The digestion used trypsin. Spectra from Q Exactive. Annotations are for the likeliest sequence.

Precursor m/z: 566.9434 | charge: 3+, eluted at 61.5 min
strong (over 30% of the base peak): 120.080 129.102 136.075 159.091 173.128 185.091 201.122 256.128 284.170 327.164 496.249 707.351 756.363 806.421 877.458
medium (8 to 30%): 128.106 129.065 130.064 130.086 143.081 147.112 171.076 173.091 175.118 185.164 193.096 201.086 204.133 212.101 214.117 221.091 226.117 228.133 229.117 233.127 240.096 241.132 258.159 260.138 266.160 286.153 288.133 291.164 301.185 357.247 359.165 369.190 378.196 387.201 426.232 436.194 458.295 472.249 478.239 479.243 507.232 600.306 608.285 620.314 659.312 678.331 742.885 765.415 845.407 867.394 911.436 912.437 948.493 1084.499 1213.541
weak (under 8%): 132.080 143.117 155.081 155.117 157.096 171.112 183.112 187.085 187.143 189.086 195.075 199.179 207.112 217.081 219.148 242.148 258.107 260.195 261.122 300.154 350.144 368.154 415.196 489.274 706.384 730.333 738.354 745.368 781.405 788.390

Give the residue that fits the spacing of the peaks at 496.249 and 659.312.
The spacing of 163.063 matches tyrosine (Y), whose residue mass is 163.063.

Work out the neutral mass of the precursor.
1697.808 Da, i.e. (m/z − 1.00728) × 3.

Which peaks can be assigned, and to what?
147.112: y1
284.170: y2
496.249: y4
659.312: y5
756.363: y6
507.232: y8²⁺
1084.499: y9
1213.541: y10
201.122: b2
387.201: b3
129.102: y1-H2O
130.086: y1-NH3
266.160: y2-H2O
478.239: y4-H2O
738.354: y6-H2O
867.394: y7-NH3
183.112: b2-H2O
369.190: b3-H2O
173.128: a2
300.154: internal VEA
350.144: internal PDH
415.196: internal WVE
136.075: immonium Y
159.091: immonium W

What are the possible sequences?
  VTWVEAEQPYPDHK (prob. 99%)

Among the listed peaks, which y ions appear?
y1, y2, y4, y5, y6, y8, y9 and y10.

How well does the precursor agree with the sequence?
Calculated m/z: 566.9423; error: +2.0 ppm.

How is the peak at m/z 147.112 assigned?
At m/z 147.112 the ion is y1, which denotes the last residue (K), charge 1+.